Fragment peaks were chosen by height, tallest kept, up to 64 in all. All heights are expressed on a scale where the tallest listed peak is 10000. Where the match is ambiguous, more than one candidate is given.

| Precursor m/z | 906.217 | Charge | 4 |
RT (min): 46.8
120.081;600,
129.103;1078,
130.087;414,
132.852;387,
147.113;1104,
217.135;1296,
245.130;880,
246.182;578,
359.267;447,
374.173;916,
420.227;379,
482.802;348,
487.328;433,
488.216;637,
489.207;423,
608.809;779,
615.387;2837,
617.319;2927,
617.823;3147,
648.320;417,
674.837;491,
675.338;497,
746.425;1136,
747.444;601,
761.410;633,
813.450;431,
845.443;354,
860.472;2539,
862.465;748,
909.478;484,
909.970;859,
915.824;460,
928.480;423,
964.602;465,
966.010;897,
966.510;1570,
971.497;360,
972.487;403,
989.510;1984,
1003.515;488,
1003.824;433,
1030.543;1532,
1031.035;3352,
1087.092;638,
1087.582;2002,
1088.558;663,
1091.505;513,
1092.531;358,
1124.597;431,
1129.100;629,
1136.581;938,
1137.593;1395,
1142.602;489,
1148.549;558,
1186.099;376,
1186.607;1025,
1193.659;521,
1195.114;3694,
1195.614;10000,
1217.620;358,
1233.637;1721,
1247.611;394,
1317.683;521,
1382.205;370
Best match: KFGSPMITNDGVTIAREIELTDPFENMGAQLVK (99%)
Calculated monoisotopic mass: 3620.8219 Da | Backbone bonds with an ion: 22 of 32 | Source protein: Chaperonin GroEL (groEL, A0A1M6E6S5) | Residues: 43-75 | Order not fixed by the main ion series: K1-S4, P5-M6, N9-G11, I14-E17, G28-A29
Marked peaks:
- b22++ 13C, 1195.614
- b22++, 1195.114
- b19++ 13C, 1031.035
- y11++ 13C, 617.823
- y11++, 617.319
- y6+, 615.387
- y8+, 860.472
- y9+, 989.510
- y11+, 1233.637
- b18++ 13C, 966.510
- b19++, 1030.543
- b21++, 1137.593
- internal PF-CO, 217.135
- y7+, 746.425
- y1+, 147.113
- y1-H2O+, 129.103
- b22-NH3++, 1186.607
- y10+, 1136.581
- internal PFE, 374.173
- b18++, 966.010
- internal PF, 245.130
- y11-NH3++, 608.809
- b8+, 862.465
- b20++, 1087.092
- internal PFEN, 488.216
- b7+, 761.410
- b21-NH3++, 1129.100
- imm F, 120.081
- y2+, 246.182
- b11+, 1148.549
- b13++ 13C, 675.338
- b13++, 674.837
- b17++, 909.478
- y3+, 359.267
- y4+, 487.328
- b6+, 648.320
- y1-NH3+, 130.087
- y9-NH3+, 972.487
- b12+, 1247.611
- b4+, 420.227
- b22-H2O++, 1186.099
- y9-H2O+, 971.497

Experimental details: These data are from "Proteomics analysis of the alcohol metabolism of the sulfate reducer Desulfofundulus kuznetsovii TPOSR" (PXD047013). Sample species: Desulfofundulus sp. TPOSR. Digestion of the proteins employed trypsin. Mass spectrometer: Orbitrap Exploris 480. Fragmentation method: HCD.